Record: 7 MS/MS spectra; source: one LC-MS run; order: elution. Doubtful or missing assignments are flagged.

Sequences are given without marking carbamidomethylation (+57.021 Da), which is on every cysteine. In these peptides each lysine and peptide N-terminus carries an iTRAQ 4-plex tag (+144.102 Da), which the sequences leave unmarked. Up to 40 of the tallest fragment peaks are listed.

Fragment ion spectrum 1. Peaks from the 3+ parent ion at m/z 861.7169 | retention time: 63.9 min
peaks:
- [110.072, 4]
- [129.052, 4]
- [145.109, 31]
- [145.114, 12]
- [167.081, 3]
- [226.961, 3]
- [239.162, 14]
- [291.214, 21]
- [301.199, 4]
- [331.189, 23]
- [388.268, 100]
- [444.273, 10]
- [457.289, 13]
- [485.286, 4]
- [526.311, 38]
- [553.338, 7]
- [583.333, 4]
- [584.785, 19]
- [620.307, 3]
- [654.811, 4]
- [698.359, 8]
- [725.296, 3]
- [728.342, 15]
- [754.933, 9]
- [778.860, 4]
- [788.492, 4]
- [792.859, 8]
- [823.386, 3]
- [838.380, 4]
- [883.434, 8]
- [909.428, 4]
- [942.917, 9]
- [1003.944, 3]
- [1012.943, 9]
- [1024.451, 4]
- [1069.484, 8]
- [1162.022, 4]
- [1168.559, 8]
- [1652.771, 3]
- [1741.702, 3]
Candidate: unassigned

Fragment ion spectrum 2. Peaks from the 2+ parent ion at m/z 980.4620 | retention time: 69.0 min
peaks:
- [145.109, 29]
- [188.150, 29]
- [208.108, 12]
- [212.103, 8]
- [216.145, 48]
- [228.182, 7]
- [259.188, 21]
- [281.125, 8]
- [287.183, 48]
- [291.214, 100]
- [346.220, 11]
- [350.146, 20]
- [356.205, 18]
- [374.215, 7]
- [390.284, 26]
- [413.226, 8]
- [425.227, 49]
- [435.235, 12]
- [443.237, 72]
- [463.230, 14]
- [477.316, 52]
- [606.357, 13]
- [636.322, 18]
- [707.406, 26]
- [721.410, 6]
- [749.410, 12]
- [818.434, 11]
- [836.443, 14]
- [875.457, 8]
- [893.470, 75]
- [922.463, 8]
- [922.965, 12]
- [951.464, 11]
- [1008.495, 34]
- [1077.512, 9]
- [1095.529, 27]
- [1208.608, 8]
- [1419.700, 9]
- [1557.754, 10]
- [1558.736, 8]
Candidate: unknown

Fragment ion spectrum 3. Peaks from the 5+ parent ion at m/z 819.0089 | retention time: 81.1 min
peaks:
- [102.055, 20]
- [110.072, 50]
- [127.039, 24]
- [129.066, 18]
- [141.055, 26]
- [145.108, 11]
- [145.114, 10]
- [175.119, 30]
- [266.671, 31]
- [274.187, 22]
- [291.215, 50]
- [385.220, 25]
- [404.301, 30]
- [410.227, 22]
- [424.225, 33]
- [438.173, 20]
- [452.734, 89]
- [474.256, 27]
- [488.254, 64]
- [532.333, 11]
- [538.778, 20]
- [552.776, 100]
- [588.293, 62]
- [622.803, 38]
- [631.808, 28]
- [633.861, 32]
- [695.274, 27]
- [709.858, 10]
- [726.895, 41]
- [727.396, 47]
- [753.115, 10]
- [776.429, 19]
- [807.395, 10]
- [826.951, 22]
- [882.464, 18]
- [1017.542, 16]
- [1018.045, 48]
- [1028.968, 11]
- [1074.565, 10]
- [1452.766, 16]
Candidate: no reliable match

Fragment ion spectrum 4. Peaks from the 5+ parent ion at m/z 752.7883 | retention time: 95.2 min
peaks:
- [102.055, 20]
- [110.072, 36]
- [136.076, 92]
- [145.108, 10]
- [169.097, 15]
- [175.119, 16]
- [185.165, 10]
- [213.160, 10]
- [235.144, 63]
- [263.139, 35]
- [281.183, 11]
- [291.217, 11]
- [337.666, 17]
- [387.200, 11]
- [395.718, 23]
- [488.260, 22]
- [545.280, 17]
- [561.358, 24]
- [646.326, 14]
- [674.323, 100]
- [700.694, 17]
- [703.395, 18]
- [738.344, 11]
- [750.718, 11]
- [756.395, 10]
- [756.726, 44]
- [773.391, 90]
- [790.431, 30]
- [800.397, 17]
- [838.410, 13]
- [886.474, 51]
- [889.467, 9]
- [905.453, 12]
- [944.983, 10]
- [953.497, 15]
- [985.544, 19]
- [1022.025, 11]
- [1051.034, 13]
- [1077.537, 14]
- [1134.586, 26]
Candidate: unassigned

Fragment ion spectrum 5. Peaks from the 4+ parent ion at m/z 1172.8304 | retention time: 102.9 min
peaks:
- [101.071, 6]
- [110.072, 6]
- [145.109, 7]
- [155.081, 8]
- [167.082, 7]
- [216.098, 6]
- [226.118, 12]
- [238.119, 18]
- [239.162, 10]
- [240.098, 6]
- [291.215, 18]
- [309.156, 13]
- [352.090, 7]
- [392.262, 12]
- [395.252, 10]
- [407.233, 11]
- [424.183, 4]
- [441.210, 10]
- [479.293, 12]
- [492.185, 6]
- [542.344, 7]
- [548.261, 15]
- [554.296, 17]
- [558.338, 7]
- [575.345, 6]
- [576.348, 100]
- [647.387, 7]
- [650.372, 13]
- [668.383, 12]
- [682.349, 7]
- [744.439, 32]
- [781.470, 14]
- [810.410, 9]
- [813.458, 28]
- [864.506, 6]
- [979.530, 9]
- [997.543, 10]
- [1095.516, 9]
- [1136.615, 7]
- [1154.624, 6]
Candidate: unidentified

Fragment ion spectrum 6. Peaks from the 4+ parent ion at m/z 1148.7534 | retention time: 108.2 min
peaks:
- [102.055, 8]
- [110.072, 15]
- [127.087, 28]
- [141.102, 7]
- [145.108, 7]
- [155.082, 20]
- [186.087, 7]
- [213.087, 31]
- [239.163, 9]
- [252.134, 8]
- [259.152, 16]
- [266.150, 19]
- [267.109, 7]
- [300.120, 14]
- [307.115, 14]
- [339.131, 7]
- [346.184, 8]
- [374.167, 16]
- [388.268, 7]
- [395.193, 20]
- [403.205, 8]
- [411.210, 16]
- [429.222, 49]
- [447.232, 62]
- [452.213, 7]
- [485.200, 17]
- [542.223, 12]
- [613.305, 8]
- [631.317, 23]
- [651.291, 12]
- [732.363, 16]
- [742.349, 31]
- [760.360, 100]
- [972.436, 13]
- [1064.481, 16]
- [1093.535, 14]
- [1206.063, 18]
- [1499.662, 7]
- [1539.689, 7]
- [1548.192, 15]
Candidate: unassigned

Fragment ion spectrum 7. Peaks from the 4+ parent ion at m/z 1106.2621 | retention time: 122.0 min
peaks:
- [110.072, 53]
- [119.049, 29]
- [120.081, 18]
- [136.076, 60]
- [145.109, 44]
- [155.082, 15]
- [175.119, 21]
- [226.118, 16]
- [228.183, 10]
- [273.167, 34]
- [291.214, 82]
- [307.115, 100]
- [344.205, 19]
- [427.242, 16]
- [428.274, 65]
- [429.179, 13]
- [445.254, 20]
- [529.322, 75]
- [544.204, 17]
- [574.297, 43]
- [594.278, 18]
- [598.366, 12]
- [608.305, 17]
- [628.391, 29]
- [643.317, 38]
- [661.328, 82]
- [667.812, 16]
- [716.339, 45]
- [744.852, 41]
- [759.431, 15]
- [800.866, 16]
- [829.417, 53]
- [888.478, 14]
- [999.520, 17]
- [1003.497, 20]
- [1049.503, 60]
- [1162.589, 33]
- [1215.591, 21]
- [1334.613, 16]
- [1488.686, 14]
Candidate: unknown

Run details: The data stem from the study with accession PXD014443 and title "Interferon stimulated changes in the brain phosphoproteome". Taxon: Mus musculus. Conditions of this sample: material: primary astrocytes; extract: singly phosphorylated peptides; fraction: 2. enzyme=trypsin. Mass spectrometer used: Q Exactive.